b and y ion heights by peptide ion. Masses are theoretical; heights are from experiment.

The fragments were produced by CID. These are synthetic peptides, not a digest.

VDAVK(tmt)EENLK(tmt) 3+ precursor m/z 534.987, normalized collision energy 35
	188.642:1 (y1++)
	215.103:7 (b2)
	245.184:1 (y2++)
	286.140:19 (b3)
	302.205:3 (y3++)
	366.726:3 (y4++)
	371.737:10 (b5++)
	376.276:100 (y1)
	385.208:12 (b4)
	431.248:6 (y5++)
	436.258:18 (b6++)
	489.360:57 (y2)
	500.779:57 (b7++)
	557.801:16 (b8++)
	603.403:92 (y3)
	609.877:83 (y6++)
	614.343:41 (b9++)
	659.411:19 (y7++)
	694.929:9 (y8++)
	732.445:25 (y4)
	742.466:11 (b5)
	752.443:6 (y9++)
	861.488:11 (y5)
	871.509:5 (b6)
	1000.551:2 (b7)

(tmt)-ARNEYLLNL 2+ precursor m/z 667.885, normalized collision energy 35
	246.145:2 (y2)
	350.701:5 (b4++)
	432.232:4 (b5++)
	488.774:17 (b6++)
	545.316:30 (b7++)
	571.351:1 (b3)
	602.338:100 (b8++)
	635.376:7 (y5)
	700.394:3 (b4)
	863.457:3 (b5)
	976.541:8 (b6)
	1089.625:10 (b7)

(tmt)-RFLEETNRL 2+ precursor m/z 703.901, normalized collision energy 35
	288.203:2 (y2)
	386.271:20 (b1)
	388.237:6 (b4++)
	402.246:4 (y3)
	452.758:6 (b5++)
	503.294:48 (y4)
	533.340:4 (b2)
	560.303:14 (b7++)
	632.336:60 (y5)
	638.354:100 (b8++)
	646.424:30 (b3)
	761.379:6 (y6)
	775.466:60 (b4)
	874.463:10 (y7)
	904.509:46 (b5)
	1005.557:4 (b6)
	1021.531:38 (y8)
	1119.600:12 (b7)

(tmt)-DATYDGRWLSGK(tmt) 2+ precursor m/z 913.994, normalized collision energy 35
	345.197:4 (b1)
	376.276:3 (y1)
	416.234:2 (b2)
	433.297:2 (y2)
	517.282:26 (b3)
	520.329:5 (y3)
	574.325:1 (y8++)
	633.413:3 (y4)
	680.345:2 (b4)
	697.849:2 (b10++)
	706.380:1 (y10++)
	741.899:100 (y11++)
	795.372:48 (b5)
	819.493:8 (y5)
	1008.495:4 (b7)
	1032.615:46 (y7)
	1147.642:3 (y8)
	1307.658:3 (b9)
	1310.705:2 (y9)
	1394.690:2 (b10)
	1411.753:2 (y10)
	1451.712:2 (b11)
	1482.790:6 (y11)

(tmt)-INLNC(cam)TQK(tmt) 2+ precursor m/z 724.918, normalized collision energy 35
	343.254:32 (b1)
	376.276:29 (y1)
	457.297:39 (b2)
	504.334:15 (y2)
	570.381:22 (b3)
	605.382:22 (y3)
	684.424:23 (b4)
	765.413:25 (y4)
	844.455:12 (b5)
	879.456:55 (y5)
	945.503:10 (b6)
	992.540:29 (y6)
	1073.561:25 (b7)
	1106.583:100 (y7)

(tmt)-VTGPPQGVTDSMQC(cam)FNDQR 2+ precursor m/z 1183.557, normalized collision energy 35
	329.239:2 (b1)
	418.204:5 (y3)
	430.286:31 (b2)
	487.308:40 (b3)
	532.247:7 (y4)
	584.361:17 (b4)
	679.316:17 (y5)
	681.413:6 (b5)
	701.280:1 (y11++)
	779.325:2 (y13++)
	809.472:42 (b6)
	839.346:23 (y6)
	866.493:29 (b7)
	891.880:7 (y15++)
	940.407:100 (y16++)
	965.562:55 (b8)
	967.405:22 (y7)
	968.917:10 (y17++)
	1019.441:16 (y18++)
	1066.609:25 (b9)
	1098.446:24 (y8)
	1185.478:24 (y9)
	1268.668:10 (b11)
	1300.505:25 (y10)
	1399.709:18 (b12)
	1401.552:57 (y11)
	1500.621:20 (y12)
	1527.767:28 (b13)
	1557.642:45 (y13)
	1685.701:6 (y14)
	1687.798:11 (b14)
	1782.753:25 (y15)
	1834.867:9 (b15)
	1879.806:36 (y16)
	1936.828:33 (y17)
	1948.909:6 (b16)

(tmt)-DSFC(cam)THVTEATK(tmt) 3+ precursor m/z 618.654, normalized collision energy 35
	345.197:2 (b1)
	376.276:19 (y1)
	432.229:1 (b2)
	439.263:1 (y6++)
	477.323:26 (y2)
	489.221:100 (b6++)
	507.793:4 (y7++)
	538.755:64 (b7++)
	548.361:32 (y3)
	558.317:2 (y8++)
	579.298:5 (b3)
	589.279:31 (b8++)
	638.332:3 (y9++)
	653.800:32 (b9++)
	677.403:23 (y4)
	689.319:30 (b10++)
	711.866:1 (y10++)
	739.328:10 (b4)
	755.382:5 (y11++)
	778.451:87 (y5)
	840.376:24 (b5)
	877.519:18 (y6)
	977.435:6 (b6)
	1076.503:1 (b7)